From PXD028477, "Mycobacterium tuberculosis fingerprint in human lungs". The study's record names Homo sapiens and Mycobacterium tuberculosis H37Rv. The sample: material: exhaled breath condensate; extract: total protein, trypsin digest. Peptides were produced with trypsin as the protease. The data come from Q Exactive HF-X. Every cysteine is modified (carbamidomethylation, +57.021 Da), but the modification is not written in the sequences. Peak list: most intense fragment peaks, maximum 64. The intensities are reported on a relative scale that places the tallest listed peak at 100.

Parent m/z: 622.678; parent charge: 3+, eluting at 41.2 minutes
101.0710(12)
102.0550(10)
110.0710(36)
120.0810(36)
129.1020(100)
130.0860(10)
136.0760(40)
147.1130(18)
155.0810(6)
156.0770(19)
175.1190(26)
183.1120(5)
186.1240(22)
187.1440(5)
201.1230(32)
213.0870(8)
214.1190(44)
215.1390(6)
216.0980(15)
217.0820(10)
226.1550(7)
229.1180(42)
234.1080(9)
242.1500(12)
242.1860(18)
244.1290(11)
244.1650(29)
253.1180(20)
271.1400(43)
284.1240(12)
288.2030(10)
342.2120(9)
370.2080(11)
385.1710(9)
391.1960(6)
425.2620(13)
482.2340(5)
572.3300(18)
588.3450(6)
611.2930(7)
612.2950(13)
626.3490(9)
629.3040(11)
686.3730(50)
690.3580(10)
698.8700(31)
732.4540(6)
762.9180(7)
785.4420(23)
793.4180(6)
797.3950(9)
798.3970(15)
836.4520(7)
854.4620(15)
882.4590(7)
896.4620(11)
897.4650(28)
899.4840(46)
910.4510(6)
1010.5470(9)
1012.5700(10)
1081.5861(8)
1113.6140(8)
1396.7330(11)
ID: VELKPGETLNVNFHLR (99%)
Chemical formula: C84H136N24O24
Calculated monoisotopic mass: 1865.0159 Da
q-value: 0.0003
Protein match: Complement C3 (C3, Q2UVX4)
Residues: 461-476
Species: Bos taurus
Precursor neutral mass: 1865.012 Da
Residues the ladder does not order: V1-E2, P5-E7
What each peak is: y1 175.1190, y2 288.2030, y3 425.2620, y4 572.3300, y5 686.3730, y6 785.4420, y7 899.4840, y8 1012.5700, y9 1113.6140, y12 1396.7330, y12^2+ 698.8700, y13^2+ 762.9180, b2 229.1180, b8 854.4620, b10 1081.5861, y7-NH3 882.4590, y12-NH3^2+ 690.3580, b8-H2O 836.4520, a2 201.1230, int(PG) 155.0810, int(NV-CO) 186.1240, int(TL-CO) 187.1440, int(NV) 214.1190, int(TL) 215.1390, int(KP) 226.1550, int(LK) 242.1860, int(PGE) 284.1240, int(PGET) 385.1710, int(PGETLN) 612.2950, Imm-E 102.0550, Imm-H 110.0710, Imm-F 120.0810